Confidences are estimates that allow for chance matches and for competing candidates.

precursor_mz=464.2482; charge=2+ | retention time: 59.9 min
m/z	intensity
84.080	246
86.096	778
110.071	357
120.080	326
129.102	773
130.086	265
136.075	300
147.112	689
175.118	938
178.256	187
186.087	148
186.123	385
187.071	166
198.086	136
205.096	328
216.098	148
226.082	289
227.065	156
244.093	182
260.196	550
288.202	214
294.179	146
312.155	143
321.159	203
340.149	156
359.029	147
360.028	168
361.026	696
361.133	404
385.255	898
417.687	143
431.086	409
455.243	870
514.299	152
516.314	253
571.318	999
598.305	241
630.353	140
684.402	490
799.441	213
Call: QDIGEPIR - confident, 99%
Modified residues: none
Elemental formula: C39H66N12O14
Share of listed intensity explained: 45%
Cleavages seen: 6 of 7
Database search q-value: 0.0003
Residues whose order the peaks leave open: Q1-D2
Interpreted peaks: imm. L/I 86.096 | y1 175.118 | GE internal 187.071 | a2 216.098 | b2-H2O 226.082 | b2-NH3 227.065 | b2 244.093 | y2 288.202 | b3-NH3 340.149 | y3 385.255 | prec-H2O 2+ 455.243 | y4 514.299 | y5 571.318 | y6 684.402

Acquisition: The sample: organism: Saccharomyces cerevisiae. Protease used: trypsin. Peptides were fragmented with HCD.